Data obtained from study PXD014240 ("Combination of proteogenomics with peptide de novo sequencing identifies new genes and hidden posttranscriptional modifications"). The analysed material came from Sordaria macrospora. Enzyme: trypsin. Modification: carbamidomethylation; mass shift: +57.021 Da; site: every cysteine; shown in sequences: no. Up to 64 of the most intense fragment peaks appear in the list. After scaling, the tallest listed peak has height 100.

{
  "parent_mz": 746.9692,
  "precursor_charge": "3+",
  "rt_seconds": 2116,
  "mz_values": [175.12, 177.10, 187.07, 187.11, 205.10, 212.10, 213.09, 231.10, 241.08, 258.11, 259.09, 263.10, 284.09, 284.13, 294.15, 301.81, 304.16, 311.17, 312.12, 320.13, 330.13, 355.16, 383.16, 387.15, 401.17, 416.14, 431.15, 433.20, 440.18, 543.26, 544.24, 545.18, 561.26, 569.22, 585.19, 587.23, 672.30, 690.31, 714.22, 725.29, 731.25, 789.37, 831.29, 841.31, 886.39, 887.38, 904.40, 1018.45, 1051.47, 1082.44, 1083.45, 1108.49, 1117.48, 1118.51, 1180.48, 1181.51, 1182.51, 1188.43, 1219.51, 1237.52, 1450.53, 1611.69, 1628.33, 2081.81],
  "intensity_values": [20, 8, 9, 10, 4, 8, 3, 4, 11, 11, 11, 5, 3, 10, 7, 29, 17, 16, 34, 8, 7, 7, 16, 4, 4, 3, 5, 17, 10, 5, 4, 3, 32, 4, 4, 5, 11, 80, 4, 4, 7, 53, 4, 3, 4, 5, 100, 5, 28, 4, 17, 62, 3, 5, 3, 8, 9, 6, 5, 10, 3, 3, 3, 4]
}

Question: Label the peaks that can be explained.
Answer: 175.12 (y1), 304.16 (y2), 433.20 (y3), 561.26 (y4), 690.31 (y5), 789.37 (y6), 904.40 (y7), 1051.47 (y8), 1108.49 (y9), 259.09 (b2), 330.13 (b3), 401.17 (b4), 587.23 (b6), 831.29 (b8), 1188.43 (b12), 1450.53 (b14), 543.26 (y4-18), 544.24 (y4-17), 672.30 (y5-18), 886.39 (y7-18), 887.38 (y7-17), 241.08 (b2-18), 312.12 (b3-18), 383.16 (b4-18), 440.18 (b5-18), 569.22 (b6-18), 231.10 (a2), 177.10 (int. GF-28), 187.07 (int. GE), 205.10 (int. GF), 258.11 (int. EQ), 263.10 (int. FD), 320.13 (int. GFD), 387.15 (int. EQE), 416.14 (int. EDGN)

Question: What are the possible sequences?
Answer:
* EEAAGEEDGNEGFDVEQEER (prob. 99%)

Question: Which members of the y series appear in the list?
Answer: y1, y2, y3, y4, y5, y6, y7, y8 and y9.

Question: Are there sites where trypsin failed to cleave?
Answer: None present.